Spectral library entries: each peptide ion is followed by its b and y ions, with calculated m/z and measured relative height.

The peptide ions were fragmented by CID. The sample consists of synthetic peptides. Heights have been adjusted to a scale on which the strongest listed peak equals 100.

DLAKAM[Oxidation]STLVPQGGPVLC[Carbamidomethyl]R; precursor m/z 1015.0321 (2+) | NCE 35
499.287 2 b5
644.355 1 y5
646.323 2 b6
701.376 1 y6
758.398 3 y7
865.458 4 y16²⁺
900.977 3 y17²⁺
947.487 3 b9
957.519 12 y18²⁺
983.509 100 y9
1046.555 12 b10
1082.578 10 y10
1195.662 4 y11
1296.709 2 y12
1383.741 3 y13
1385.709 1 b14
1530.777 2 y14
1601.814 2 y15

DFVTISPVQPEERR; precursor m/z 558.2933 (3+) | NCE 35
175.119 1 y1
263.103 17 b2
362.171 12 b3
463.219 6 b4
505.773 7 y8²⁺
549.289 40 y9²⁺
576.303 3 b5
605.831 15 y10²⁺
656.354 100 y11²⁺
663.335 1 b6
705.889 39 y12²⁺

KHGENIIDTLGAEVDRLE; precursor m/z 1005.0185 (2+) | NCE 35
417.246 10 y3
452.225 2 b4
532.273 3 y4
566.268 2 b5
631.341 6 y5
679.352 4 b6
760.384 5 y6
779.410 7 y14²⁺
792.436 8 b7
831.421 6 y7
872.442 5 y16²⁺
874.950 8 b16²⁺
888.442 19 y8
907.463 28 b8
931.492 19 b17²⁺
940.971 100 y17²⁺
1102.574 49 y10
1121.595 8 b10
1178.616 3 b11
1217.601 18 y11
1249.654 3 b12
1330.685 19 y12
1378.696 4 b13
1443.769 5 y13
1477.765 2 b14
1557.812 7 y14
1592.792 6 b15
1686.854 3 y15
1743.876 22 y16

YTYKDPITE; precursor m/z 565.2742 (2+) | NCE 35
249.108 43 y2
265.118 19 b2
428.182 1 b3
433.219 3 y7²⁺
441.224 4 b7²⁺
459.245 5 y4
483.743 5 y8²⁺
491.748 33 b8²⁺
556.277 100 b4
574.272 5 y5
671.304 8 b5
702.367 6 y6
768.356 2 b6
865.430 52 y7
881.440 76 b7
966.478 4 y8
982.488 25 b8

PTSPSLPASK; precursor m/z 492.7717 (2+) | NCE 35
199.108 19 b2
234.145 1 y2
286.140 10 b3
350.205 6 y7²⁺
393.721 10 y8²⁺
402.235 19 y4
470.225 3 b5
515.319 3 y5
583.309 6 b6
602.351 5 y6
699.404 73 y7
751.398 1 b8
786.436 100 y8
838.430 1 b9
887.483 17 y9

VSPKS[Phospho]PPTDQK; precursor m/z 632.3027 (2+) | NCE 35
275.171 10 y2
412.255 4 b4
490.726 12 y8²⁺
491.246 5 y4
539.252 41 y9²⁺
579.254 2 b5
582.768 100 y10²⁺
588.299 13 y5
685.352 24 y6
852.350 3 y7
989.434 11 b9
1077.498 2 y9

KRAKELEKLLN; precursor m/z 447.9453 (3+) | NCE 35
133.061 6 y1
242.671 8 b4²⁺
246.145 3 y2
285.203 3 b2
307.193 6 b5²⁺
356.240 9 b3
359.229 2 y3
363.735 9 b6²⁺
365.229 4 y6²⁺
428.256 11 b7²⁺
429.750 13 y7²⁺
484.335 18 b4
487.324 6 y4
492.303 8 b8²⁺
493.798 2 y8²⁺
529.316 3 y9²⁺
548.846 27 b9²⁺
605.388 100 b10²⁺
607.367 9 y10²⁺
613.378 4 b5
616.366 11 y5
726.462 8 b6
729.451 6 y6
855.505 1 b7
858.493 1 y7

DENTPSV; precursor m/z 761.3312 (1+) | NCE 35
245.077 4 b2
302.171 91 y3
359.120 4 b3
403.219 8 y4
460.167 100 b4
517.262 7 y5
557.220 3 b5
644.252 13 b6

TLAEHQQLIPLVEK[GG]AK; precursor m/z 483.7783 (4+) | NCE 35
215.139 12 b2
218.150 4 y2
286.176 7 b3
295.169 4 y4²⁺
344.703 14 y5²⁺
415.219 1 b4
449.771 32 y7²⁺
460.288 13 y3
461.243 9 b8²⁺
506.313 3 y8²⁺
517.785 16 b9²⁺
549.646 2 y13³⁺
552.278 2 b5
566.311 22 b10²⁺
572.321 3 b14³⁺
573.325 100 y14³⁺
589.330 41 y4
611.019 4 y15³⁺
622.854 33 b11²⁺
672.388 8 b12²⁺
688.399 14 y5
801.483 1 y6
898.536 12 y7
921.479 2 b8
1034.563 7 b9

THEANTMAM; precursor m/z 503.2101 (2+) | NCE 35
150.058 21 y1
221.095 44 y2
239.114 1 b2
352.136 6 y3
393.166 12 b7²⁺
428.685 65 b8²⁺
439.194 4 b4
453.184 8 y4
553.237 9 b5
567.227 2 y5
654.284 11 b6
767.306 6 y7
785.325 84 b7
856.362 100 b8

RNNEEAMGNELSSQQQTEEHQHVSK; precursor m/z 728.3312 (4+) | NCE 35
357.662 3 b6²⁺
423.182 3 b7²⁺
451.693 3 b8²⁺
470.272 1 y4
508.714 2 b9²⁺
514.237 2 b4
522.582 2 y13³⁺
547.765 2 y9²⁺
551.592 2 y14³⁺
573.236 45 b10²⁺
589.287 6 y15³⁺
598.331 2 y5
629.778 16 b11²⁺
632.301 3 y16³⁺
643.279 8 b5
670.315 9 y17³⁺
673.294 7 b12²⁺
675.823 6 y11²⁺
689.323 11 y18³⁺
714.317 22 b6
716.810 6 b13²⁺
739.853 3 y12²⁺
756.682 3 y20³⁺
771.665 1 b20³⁺
783.369 28 y13²⁺
826.885 100 y14²⁺
845.357 16 b7
860.037 1 b22³⁺
883.427 61 y15²⁺
893.060 2 b23³⁺
902.378 7 b8
947.948 13 y16²⁺
1004.970 12 y17²⁺
1016.421 4 b9
1033.480 18 y18²⁺
1099.001 4 y19²⁺
1134.519 1 y20²⁺
1145.464 5 b10